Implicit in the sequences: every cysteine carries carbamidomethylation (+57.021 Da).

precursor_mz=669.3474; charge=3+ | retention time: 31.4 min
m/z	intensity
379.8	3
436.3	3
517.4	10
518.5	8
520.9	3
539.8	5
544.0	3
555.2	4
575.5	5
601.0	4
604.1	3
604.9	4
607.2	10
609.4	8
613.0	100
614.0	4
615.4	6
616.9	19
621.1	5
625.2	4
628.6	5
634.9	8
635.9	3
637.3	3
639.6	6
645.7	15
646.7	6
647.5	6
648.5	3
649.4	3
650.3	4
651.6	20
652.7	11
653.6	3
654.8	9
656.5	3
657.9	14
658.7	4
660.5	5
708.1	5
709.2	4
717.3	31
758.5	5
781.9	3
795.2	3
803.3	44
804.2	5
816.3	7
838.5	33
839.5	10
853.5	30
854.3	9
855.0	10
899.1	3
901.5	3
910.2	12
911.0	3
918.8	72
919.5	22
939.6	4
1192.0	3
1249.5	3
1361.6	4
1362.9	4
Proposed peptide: AVCAGDERFELLKPLCK
Confidence: 99%
Modified residues: only the fixed ones
Precursor error: +3.9 ppm
Protein: GMP synthase (glutamine-hydrolyzing) (Tb07.43M14.550, Q57V01)
Taxon: Trypanosoma brucei
Precursor neutral mass: 2005.020 Da
Order taken from the database: A1-V2, G5-D6, E7-L11, P14-K17
Peak labels:
379.8	3	unknown
436.3	3	unknown
517.4	10	y4
518.5	8	unknown
520.9	3	unknown
539.8	5	unknown
544.0	3	unknown
555.2	4	unknown
575.5	5	unknown
601.0	4	unknown
604.1	3	unknown
604.9	4	unknown
607.2	10	unknown
609.4	8	unknown
613.0	100	y15+++
614.0	4	unknown
615.4	6	unknown
616.9	19	unknown
621.1	5	unknown
625.2	4	unknown
628.6	5	unknown
634.9	8	unknown
635.9	3	unknown
637.3	3	unknown
639.6	6	unknown
645.7	15	y16+++ or y5
646.7	6	unknown
647.5	6	unknown
648.5	3	unknown
649.4	3	unknown
650.3	4	unknown
651.6	20	unknown
652.7	11	unknown
653.6	3	unknown
654.8	9	unknown
656.5	3	unknown
657.9	14	unknown
658.7	4	unknown
660.5	5	unknown
708.1	5	unknown
709.2	4	unknown
717.3	31	y11++
758.5	5	y6
781.9	3	unknown
795.2	3	unknown
803.3	44	y13++
804.2	5	unknown
816.3	7	unknown
838.5	33	y14++
839.5	10	unknown
853.5	30	y7-H2O
854.3	9	y7-H2O 13C
855.0	10	unknown
899.1	3	unknown
901.5	3	unknown
910.2	12	unknown
911.0	3	unknown
918.8	72	y15++
919.5	22	unknown
939.6	4	unknown
1192.0	3	unknown
1249.5	3	unknown
1361.6	4	b12
1362.9	4	unknown

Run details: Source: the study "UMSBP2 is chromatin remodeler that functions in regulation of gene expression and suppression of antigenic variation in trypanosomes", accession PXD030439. Sample source (organism): Trypanosoma brucei. Protease used: trypsin. Spectra were recorded on LTQ Orbitrap using CID fragmentation. MS2 resolution: low (0.5 m/z tolerance).